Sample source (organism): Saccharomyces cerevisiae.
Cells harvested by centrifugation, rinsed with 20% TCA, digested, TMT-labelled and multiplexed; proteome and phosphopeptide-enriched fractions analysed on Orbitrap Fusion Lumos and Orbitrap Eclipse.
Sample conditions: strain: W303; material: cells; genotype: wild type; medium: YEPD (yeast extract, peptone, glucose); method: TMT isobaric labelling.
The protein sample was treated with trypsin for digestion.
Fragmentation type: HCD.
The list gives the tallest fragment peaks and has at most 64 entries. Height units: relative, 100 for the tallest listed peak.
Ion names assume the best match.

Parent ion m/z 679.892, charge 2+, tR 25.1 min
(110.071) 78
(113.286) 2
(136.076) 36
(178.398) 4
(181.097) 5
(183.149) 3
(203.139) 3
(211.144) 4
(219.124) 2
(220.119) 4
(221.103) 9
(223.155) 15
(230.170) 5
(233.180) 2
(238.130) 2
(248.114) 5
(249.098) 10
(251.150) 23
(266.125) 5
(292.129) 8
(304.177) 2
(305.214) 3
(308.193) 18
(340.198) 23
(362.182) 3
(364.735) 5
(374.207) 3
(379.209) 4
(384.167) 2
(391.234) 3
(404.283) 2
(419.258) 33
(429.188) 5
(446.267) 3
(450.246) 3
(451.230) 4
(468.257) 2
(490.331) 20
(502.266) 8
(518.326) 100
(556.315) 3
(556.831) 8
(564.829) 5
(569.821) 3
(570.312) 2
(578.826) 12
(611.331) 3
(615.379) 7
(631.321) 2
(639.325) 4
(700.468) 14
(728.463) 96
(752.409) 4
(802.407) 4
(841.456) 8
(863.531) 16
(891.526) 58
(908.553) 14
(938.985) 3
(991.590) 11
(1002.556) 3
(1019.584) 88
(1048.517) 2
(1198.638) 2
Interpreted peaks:
ion	m/z
b2	518.326
b4	728.463
b6	1019.584
imm. H	110.071
b5	891.526
imm. Y	136.076
b1	419.258
int HL	251.150
y3	340.198
a2	490.331
a5	863.531
int HL-CO	223.155
a4	700.468
b7²⁺	578.826
a6	991.590
int YQ	292.129
y7	841.456
int PLYQ	502.266
b3	615.379
int QH	266.125
int YQH	429.188
int PL	211.144
int PLYQH	639.325
int PLYQHL	752.409
y4-NH3	451.230
int QHL	379.209
b7-H2O²⁺	569.821
y4-H2O	450.246
int PLY	374.207
intact tag	305.214
b6-NH3	1002.556
int PL-CO	183.149
y2	203.139
int QH-CO	238.130
y5	631.321
b7-NH3²⁺	570.312
y4	468.257
Peptide matches: {"(+304.21)-NVPLYQHLA": "99%"}
Modified residues: a TMTpro tag on the N-terminus
Molecular formula: C57[13C]7H100N14[15N]2O16
Explained intensity: 84%
Cleavages seen: 7 of 8
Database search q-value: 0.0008
From protein: Enolase 2 (ENO2, P00925)
Measured neutral mass: 1357.769 Da
Cleavage: one end was not made by the enzyme